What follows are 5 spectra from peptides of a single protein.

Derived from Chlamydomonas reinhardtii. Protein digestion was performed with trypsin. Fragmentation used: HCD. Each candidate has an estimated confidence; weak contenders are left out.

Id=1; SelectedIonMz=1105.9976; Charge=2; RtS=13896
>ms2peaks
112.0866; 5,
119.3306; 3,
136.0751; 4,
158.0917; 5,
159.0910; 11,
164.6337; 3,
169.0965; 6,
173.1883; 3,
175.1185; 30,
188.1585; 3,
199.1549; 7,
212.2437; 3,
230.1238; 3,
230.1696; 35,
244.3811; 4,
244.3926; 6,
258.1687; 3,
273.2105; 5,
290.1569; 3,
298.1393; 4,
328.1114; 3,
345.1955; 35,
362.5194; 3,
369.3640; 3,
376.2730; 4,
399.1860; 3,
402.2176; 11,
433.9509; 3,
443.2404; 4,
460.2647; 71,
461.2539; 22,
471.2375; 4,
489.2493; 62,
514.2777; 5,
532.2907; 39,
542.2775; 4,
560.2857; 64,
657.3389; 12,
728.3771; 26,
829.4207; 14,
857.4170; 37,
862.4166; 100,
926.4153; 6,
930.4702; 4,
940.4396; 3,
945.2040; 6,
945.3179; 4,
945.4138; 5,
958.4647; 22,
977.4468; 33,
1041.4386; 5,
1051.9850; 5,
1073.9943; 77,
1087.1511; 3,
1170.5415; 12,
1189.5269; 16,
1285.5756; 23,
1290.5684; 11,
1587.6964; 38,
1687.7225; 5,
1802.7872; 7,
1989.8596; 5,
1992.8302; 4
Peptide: (tmt)-DGSAPAETPDDGM(ox)FDWVR
How sure: near certain, 99%
Fragment ions: y1 (175.12), y3 (460.26), y7 (926.42), y8 (1041.44), b1 (345.20), b2 (402.22), b3 (489.25), b4 (560.29), b5 (657.34), b6 (728.38), b7 (857.42), b8 (958.46), b10 (1170.54), b11 (1285.58), y1-NH3 (158.09), y3-NH3 (443.24), y7-CH4SO (862.42), y8-CH4SO (977.45), y10-CH4SO (1189.53), y11-CH4SO (1290.57), y14-CH4SO (1587.70), y17-CH4SO (1802.79), b3-H2O (471.24), b4-H2O (542.28), b15-CH4SO (1687.72), a3 (461.25), a4 (532.29), a7 (829.42), a8 (930.47), precursor-CH4SO²⁺ (1073.99), internal-AP (169.10), internal-PAE (298.14), internal-PDD (328.11), internal-PAET (399.19), R-NH3 immonium (112.09), W immonium (159.09), intact tag (230.17)

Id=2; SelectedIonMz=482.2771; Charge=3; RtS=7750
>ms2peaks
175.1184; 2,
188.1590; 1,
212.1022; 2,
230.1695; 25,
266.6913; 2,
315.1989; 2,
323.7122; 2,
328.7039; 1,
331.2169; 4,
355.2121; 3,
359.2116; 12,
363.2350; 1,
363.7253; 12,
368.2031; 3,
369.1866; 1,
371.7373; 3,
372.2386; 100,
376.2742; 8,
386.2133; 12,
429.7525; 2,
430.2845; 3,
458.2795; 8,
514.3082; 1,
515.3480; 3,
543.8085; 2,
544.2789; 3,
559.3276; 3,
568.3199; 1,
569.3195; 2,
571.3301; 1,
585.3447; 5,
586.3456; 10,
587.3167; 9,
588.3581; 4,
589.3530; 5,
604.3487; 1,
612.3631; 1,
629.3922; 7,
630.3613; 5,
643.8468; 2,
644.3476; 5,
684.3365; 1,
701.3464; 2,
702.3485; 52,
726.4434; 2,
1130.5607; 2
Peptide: (tmt)-EVEDPNRK(tmt)
How sure: near certain, 99%
Fragment ions: y1 (376.27), y2²⁺ (266.69), y3²⁺ (323.71), y4²⁺ (372.24), y5²⁺ (429.75), y7²⁺ (543.81), b1 (359.21), b2 (458.28), b3 (587.32), b4 (702.35), y2-NH3 (515.35), y3-NH3 (629.39), y3-NH3²⁺ (315.20), y4-NH3 (726.44), y4-NH3²⁺ (363.73), b4-H2O (684.34), a1 (331.22), a2 (430.28), a3 (559.33), internal-PN (212.10), internal-PNR (368.20), intact tag (230.17)

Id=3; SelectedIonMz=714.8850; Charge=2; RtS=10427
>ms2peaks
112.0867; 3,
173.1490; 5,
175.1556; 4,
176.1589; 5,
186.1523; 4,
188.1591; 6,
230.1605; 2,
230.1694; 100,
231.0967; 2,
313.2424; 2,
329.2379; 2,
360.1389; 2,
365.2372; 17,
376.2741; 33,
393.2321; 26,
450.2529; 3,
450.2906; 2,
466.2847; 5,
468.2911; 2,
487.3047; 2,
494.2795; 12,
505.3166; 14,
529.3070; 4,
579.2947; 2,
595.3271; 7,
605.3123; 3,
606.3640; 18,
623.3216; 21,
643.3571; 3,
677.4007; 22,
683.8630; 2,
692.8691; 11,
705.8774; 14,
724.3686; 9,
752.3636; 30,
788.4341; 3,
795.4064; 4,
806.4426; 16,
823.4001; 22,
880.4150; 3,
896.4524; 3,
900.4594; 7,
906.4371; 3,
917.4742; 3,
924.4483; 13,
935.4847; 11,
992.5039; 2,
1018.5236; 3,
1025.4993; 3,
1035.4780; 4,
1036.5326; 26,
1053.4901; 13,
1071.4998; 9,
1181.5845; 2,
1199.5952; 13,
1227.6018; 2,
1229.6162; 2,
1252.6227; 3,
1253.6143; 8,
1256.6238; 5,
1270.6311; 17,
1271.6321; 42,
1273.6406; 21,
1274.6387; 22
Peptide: (tmt)-YTEEATEK(tmt)
How sure: near certain, 99%
Fragment ions: y1 (376.27), y2 (505.32), y3 (606.36), y4 (677.40), y5 (806.44), y6 (935.48), y7 (1036.53), b1 (393.23), b2 (494.28), b3 (623.32), b4 (752.36), b5 (823.40), b6 (924.45), b7 (1053.49), y2-H2O (487.30), y5-H2O (788.43), y6-H2O (917.47), y7-H2O (1018.52), b3-H2O (605.31), b6-H2O (906.44), b7-H2O (1035.48), a1 (365.24), a2 (466.28), a3 (595.33), a4 (724.37), a5 (795.41), a6 (896.45), a7 (1025.50), precursor-H2O²⁺ (705.88), internal-TE (231.10), internal-TEE (360.14), intact tag (230.17)

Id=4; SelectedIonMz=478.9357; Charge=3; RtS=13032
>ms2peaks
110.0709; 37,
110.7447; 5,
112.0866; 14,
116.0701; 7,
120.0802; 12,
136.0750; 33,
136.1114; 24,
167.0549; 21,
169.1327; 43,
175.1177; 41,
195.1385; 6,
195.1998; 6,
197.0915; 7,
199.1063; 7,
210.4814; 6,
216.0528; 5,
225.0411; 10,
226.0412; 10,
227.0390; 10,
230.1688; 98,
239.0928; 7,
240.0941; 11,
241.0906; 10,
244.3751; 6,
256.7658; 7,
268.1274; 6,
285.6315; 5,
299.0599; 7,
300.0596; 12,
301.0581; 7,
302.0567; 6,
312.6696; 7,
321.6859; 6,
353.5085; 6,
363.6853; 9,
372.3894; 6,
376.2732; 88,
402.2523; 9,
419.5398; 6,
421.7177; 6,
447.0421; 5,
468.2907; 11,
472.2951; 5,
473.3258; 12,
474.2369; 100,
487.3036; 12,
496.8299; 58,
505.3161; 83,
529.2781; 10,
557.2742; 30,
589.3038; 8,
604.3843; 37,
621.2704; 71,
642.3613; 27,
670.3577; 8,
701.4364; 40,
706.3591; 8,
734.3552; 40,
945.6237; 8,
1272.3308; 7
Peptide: (tmt)-EDM(ox)LPVEK(tmt)
How sure: near certain, 99%
Fragment ions: y1 (376.27), y2 (505.32), y3 (604.38), y4 (701.44), b2 (474.24), b3 (621.27), b4 (734.36), y2-H2O (487.30), b3-CH4SO (557.27), b4-CH4SO (670.36), a4 (706.36), intact tag (230.17)

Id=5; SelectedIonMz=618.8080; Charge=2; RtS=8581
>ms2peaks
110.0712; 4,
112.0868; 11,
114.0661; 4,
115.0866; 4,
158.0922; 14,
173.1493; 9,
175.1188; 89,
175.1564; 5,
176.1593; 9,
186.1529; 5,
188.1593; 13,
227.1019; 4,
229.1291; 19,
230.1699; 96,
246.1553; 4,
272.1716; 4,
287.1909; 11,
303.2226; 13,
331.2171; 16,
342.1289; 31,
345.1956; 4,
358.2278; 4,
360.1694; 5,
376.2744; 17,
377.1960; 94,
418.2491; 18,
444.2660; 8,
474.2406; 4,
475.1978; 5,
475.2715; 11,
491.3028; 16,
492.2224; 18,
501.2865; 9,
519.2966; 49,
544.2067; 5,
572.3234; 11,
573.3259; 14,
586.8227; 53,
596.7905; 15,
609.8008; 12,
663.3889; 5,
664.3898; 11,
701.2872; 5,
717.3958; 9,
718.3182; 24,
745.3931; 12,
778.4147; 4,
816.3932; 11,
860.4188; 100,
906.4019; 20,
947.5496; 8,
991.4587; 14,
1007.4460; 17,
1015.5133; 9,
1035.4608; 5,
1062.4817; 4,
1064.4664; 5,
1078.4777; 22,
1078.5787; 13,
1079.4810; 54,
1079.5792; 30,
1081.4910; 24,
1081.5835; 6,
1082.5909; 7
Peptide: (tmt)-TSTPEDMAR
How sure: near certain, 99%
Fragment ions: y1 (175.12), y2 (246.16), y3 (377.20), y4 (492.22), y6 (718.32), y8 (906.40), b1 (331.22), b2 (418.25), b3 (519.30), b5 (745.39), b6 (860.42), b7 (991.46), y1-NH3 (158.09), y2-NH3 (229.13), y3-NH3 (360.17), y4-NH3 (475.20), y6-NH3 (701.29), b3-H2O (501.29), a1 (303.22), a3 (491.30), a5 (717.40), precursor-H2O²⁺ (609.80), internal-PE (227.10), internal-PED (342.13), internal-PEDMA (544.21), R-NH3 immonium (112.09), intact tag (230.17)

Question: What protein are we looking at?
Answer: MIR domain-containing protein (CHLRE_16g665450v5, A0A2K3CTW4).